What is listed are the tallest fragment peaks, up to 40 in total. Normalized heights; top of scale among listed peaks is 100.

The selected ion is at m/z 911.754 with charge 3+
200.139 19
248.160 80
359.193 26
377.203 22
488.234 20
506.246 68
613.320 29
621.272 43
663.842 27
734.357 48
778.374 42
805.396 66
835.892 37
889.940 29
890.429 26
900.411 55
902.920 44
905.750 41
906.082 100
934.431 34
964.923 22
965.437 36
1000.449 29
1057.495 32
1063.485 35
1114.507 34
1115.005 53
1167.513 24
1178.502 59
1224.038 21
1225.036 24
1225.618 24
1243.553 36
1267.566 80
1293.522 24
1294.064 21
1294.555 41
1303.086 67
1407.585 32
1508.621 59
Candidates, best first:
1) KASNGNARPETVTNDDEEALDEETK, very strong
Mods: none
Elemental formula: C109H177N33O49
Monoisotopic mass: 2732.2373 Da
Matched intensity: 87%
Species: Homo sapiens
Marked peaks:
200.139 19 b2
248.160 80 y2
359.193 26 y3-H2O
377.203 22 y3
488.234 20 y4-H2O
506.246 68 y4
613.320 29 b12 2+
621.272 43 y5
663.842 27 b13 2+
734.357 48 y6
778.374 42 b15 2+
805.396 66 y7
835.892 37 b16 2+
889.940 29 ?
890.429 26 ?
900.411 55 b17 2+
902.920 44 ?
905.750 41 parent-H2O 3+
906.082 100 parent-NH3 3+
934.431 34 y8
964.923 22 b18 2+
965.437 36 ?
1000.449 29 b19 2+
1057.495 32 ?
1063.485 35 y9
1114.507 34 b21 2+
1115.005 53 b21 2+ M+1
1167.513 24 ?
1178.502 59 y10
1224.038 21 y22 2+
1225.036 24 ?
1225.618 24 b12
1243.553 36 b23 2+
1267.566 80 y23 2+
1293.522 24 y11
1294.064 21 b24 2+
1294.555 41 y24-NH3 2+
1303.086 67 y24 2+
1407.585 32 y12
1508.621 59 y13

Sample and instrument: Taxon: Homo sapiens. Sample details: strain: U2OS; treatment: hydroxyurea; time: 24 h; extract: His10-SUMO-2 conjugate purification (denaturing). The proteins had been digested by trypsin. Method used for fragmentation: HCD.